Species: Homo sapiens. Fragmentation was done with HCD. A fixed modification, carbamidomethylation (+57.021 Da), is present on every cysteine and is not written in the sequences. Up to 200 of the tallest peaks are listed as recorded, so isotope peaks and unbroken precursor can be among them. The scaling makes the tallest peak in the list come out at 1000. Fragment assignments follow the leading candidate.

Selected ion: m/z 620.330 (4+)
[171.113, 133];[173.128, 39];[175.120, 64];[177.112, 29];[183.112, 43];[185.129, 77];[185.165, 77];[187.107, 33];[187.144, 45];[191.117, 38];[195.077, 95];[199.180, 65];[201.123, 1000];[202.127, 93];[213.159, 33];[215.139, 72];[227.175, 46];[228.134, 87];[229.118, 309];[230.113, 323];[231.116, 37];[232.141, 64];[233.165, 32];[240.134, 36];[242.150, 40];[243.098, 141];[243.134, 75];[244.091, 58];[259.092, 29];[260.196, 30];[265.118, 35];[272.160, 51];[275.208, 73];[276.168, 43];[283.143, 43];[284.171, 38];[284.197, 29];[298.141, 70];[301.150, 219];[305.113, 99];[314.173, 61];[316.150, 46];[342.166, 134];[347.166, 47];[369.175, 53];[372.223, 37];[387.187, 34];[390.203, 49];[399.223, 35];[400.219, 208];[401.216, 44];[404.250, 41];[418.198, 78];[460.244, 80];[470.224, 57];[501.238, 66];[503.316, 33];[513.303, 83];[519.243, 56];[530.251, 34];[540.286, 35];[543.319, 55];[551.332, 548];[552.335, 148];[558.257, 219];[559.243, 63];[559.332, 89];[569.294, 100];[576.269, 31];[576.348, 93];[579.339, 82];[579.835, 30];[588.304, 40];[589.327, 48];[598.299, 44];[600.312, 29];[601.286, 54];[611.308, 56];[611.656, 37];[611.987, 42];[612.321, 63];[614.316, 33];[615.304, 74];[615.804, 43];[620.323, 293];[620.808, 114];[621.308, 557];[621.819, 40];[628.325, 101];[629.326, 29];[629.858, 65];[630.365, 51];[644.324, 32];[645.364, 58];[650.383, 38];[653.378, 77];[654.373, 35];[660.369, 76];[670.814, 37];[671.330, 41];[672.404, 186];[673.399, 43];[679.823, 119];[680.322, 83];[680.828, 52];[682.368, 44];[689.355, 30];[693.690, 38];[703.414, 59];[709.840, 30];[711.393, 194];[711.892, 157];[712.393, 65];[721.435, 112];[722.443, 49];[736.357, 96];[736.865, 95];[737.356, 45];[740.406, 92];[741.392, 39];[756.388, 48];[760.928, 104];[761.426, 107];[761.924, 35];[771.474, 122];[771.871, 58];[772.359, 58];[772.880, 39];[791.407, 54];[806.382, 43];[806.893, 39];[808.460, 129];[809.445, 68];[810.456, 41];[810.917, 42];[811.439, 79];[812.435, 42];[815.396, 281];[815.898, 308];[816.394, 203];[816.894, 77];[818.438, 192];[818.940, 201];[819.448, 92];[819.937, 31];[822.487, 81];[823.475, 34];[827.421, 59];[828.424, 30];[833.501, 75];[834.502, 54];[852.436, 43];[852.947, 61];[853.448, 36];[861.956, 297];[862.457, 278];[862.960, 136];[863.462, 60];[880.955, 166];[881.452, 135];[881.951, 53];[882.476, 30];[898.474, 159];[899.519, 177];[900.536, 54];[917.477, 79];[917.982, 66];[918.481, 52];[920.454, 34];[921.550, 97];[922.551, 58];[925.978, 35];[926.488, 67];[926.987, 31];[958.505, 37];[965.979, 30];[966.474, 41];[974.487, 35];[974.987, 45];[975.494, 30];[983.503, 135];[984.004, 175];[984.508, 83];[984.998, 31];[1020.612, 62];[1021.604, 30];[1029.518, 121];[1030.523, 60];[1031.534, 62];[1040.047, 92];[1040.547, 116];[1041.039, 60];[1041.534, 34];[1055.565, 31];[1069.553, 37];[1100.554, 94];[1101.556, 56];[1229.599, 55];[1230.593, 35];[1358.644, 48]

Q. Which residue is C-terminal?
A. The residue is lysine (K).

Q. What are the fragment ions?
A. 230.113 b2, 231.116 b2 M+1, 272.160 int. LSA, 275.208 y2, 283.143 b3-H2O, 284.197 int. AVL, 301.150 b3, 372.223 a4, 399.223 int. AVLD, 400.219 b4, 404.250 y3, 503.316 y4, 513.303 b5, 579.339 y10(2+), 611.308 b6-NH3, 620.323 precursor(4+), 628.325 b6, 629.326 b6 M+1, 629.858 y11(2+), 630.365 y11(2+) M+1, 650.383 y5, 693.690 y18(3+), 703.414 y6-H2O, 711.393 y12(2+), 711.892 y12(2+) M+1, 712.393 y12(2+) M+2, 721.435 y6, 722.443 y6 M+1, 756.388 b7, 760.928 y13(2+), 761.426 y13(2+) M+1, 761.924 y13(2+) M+2, 808.460 y7, 809.445 y14-H2O(2+), 818.438 y14(2+), 818.940 y14(2+) M+1, 819.448 y14(2+) M+2, 827.421 b15-NH3(2+), 852.947 y15-H2O(2+), 853.448 y15-H2O(2+) M+1, 861.956 y15(2+), 862.457 y15(2+) M+1, 862.960 y15(2+) M+2, 863.462 y15(2+) M+3, 917.477 y16-NH3(2+), 917.982 y16-NH3(2+) M+1, 918.481 y16-NH3(2+) M+2, 921.550 y8, 922.551 y8 M+1, 925.978 y16(2+), 926.488 y16(2+) M+1, 926.987 y16(2+) M+2, 974.487 y17-H2O(2+), 974.987 y17-H2O(2+) M+1, 975.494 y17-H2O(2+) M+2, 983.503 y17(2+), 984.004 y17(2+) M+1, 984.508 y17(2+) M+2, 1020.612 y9, 1029.518 b19-NH3(2+), 1031.534 y18-NH3(2+), 1040.047 y18(2+), 1040.547 y18(2+) M+1, 1041.039 y18(2+) M+2, 1041.534 y18(2+) M+3

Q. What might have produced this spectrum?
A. TQAVLDQSDVYTHVLSAFVEKK, probability 99%